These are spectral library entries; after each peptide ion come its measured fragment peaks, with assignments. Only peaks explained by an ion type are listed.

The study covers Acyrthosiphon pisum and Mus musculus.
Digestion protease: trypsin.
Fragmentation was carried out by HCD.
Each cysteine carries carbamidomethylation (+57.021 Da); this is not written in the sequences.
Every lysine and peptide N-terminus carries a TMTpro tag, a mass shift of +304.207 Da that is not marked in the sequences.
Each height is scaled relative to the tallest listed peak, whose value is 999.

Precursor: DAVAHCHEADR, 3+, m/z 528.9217
(110.071 999) <imm(H)> | (112.087 29) <imm(R-NH3)> | (158.092 48) <y_1-NH3>
(175.119 357) <y_1> | (181.108 39) <internal AH-CO> | (209.103 60) <internal AH>
(267.109 34) <internal HE> | (270.102 36) <internal HC-CO> | (298.097 111) <internal HC>
(314.146 56) <y_5^2> | (361.183 139) <y_3> | (385.647 27) <y_6-NH3^2>
(394.161 72) <y_6^2> | (399.725 63) <b_5^2> | (420.241 150) <b_1>
(427.140 40) <internal CHE> | (453.173 33) <internal HEAD> | (462.691 136) <y_7^2>
(463.284 37) <a_2> | (472.216 26) <y_4-H2O> | (479.739 38) <b_6^2>
(490.226 181) <y_4> | (491.279 321) <b_2> | (498.209 57) <y_8^2>
(562.352 82) <a_3> | (583.262 48) <y_10^2> | (590.347 413) <b_3>
(610.257 33) <y_5-NH3> | (612.791 31) <b_8^2> | (627.284 383) <y_5>
(633.389 37) <a_4> | (661.384 659) <b_4> | (705.822 34) <b_10^2>
(770.288 62) <y_6-NH3> | (770.447 34) <a_5> | (787.315 556) <y_6>
(798.443 59) <b_5> | (924.374 242) <y_7> | (995.411 243) <y_8>
(1094.481 59) <y_9> | (1165.518 51) <y_10>
Estimated probability: 0.99

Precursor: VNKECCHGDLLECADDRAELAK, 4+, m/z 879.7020
(110.071 124) <imm(H)> | (305.214 234) <whole tag> | (404.283 292) <b_1>
(451.320 263) <y_1> | (496.315 473) <y_6^2> | (522.357 266) <y_2>
(540.339 125) <b_4^2> | (553.828 999) <y_7^2> | (635.441 247) <y_3>
(700.370 113) <b_6^2> | (700.871 132) <b_6^2 iso1> | (726.875 121) <y_10^2>
(727.377 164) <y_10^2 iso1> | (768.899 194) <b_7^2> | (769.401 229) <b_7^2 iso1>
(835.519 172) <y_5> | (854.924 327) <b_9^2> | (855.425 553) <b_9^2 iso1>
(904.482 209) <y_13^2> | (904.983 357) <y_13^2 iso1> | (990.505 197) <y_15^2>
(991.007 370) <y_15^2 iso1> | (1106.651 117) <y_7>
Estimated probability: 0.99

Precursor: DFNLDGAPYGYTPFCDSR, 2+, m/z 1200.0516
(120.081 73) <imm(F)> | (136.076 64) <imm(Y)> | (158.092 51) <y_1-NH3>
(175.119 188) <y_1> | (262.151 999) <y_2> | (305.215 111) <whole tag>
(318.145 49) <internal PYG> | (377.180 49) <y_3> | (405.160 52) <internal PFC>
(420.242 597) <b_1> | (520.185 132) <y_4-NH3> | (537.209 60) <y_4>
(539.315 75) <a_2> | (567.310 168) <b_2> | (582.256 40) <internal PYGYT>
(653.358 89) <a_3> | (681.353 433) <b_3> | (764.303 171) <y_6-NH3>
(766.442 124) <a_4> | (781.330 445) <y_6> | (794.437 212) <b_4>
(865.349 42) <y_7-NH3> | (882.377 144) <y_7> | (909.464 687) <b_5>
(966.486 341) <b_6> | (1009.529 219) <a_7> | (1019.512 45) <b_7-H2O>
(1020.505 57) <b_7-NH3> | (1037.523 574) <b_7> | (1045.443 70) <y_8>
(1102.460 168) <y_9> | (1191.547 138) <parent-NH3^2> | (1265.525 38) <y_10>
(1266.528 56) <y_10 iso1> | (1297.640 45) <b_9> | (1298.644 52) <b_9 iso1>
(1345.561 71) <y_11-NH3> | (1354.662 45) <b_10> | (1362.579 468) <y_11>
(1363.582 734) <y_11 iso1> | (1433.616 61) <y_12> | (1434.619 94) <y_12 iso1>
(1473.625 51) <y_13-NH3> | (1490.635 579) <y_13> | (1605.664 58) <y_14>
Estimated probability: 0.99